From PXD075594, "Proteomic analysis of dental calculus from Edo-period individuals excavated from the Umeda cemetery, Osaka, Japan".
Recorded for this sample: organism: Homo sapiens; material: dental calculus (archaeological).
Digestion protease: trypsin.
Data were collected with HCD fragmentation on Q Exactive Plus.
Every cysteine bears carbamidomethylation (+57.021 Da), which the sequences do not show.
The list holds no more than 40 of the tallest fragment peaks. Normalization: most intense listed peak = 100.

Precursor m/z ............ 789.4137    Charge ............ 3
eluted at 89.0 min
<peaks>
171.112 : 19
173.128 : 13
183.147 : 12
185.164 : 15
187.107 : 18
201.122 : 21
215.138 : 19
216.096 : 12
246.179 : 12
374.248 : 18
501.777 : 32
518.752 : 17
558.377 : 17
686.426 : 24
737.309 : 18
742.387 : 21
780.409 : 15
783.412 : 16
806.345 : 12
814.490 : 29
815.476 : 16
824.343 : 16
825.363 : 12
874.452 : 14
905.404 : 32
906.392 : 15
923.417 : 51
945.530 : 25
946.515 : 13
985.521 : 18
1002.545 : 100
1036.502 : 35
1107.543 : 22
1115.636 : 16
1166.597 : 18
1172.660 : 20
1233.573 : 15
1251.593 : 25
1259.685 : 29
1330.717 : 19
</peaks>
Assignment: AAGGDHEVSVLASGIGMQQALRAK [0.99]
PTMs: none | Elemental formula: C99H168N32O33S | Theoretical neutral mass: 2365.2172 Da | Matched intensity: 77% | Backbone bonds with an ion: 13 of 23 | Measured neutral mass: 2365.219 Da
Assignments:
171.112 → int(GI)
187.107 → int(VS)
201.122 → y2-NH3
216.096 → int(ASG)
374.248 → y3
501.777 → y9^2+
518.752 → b11^2+
558.377 → y5
686.426 → y6
737.309 → b8
783.412 → p-H2O^3+
806.345 → b9-H2O
814.490 → y7
824.343 → b9
905.404 → b10-H2O
923.417 → b10
945.530 → y8
985.521 → y9-NH3
1002.545 → y9
1036.502 → b11
1107.543 → b12
1115.636 → y10
1172.660 → y11
1233.573 → b14-H2O
1251.593 → b14
1259.685 → y12
1330.717 → y13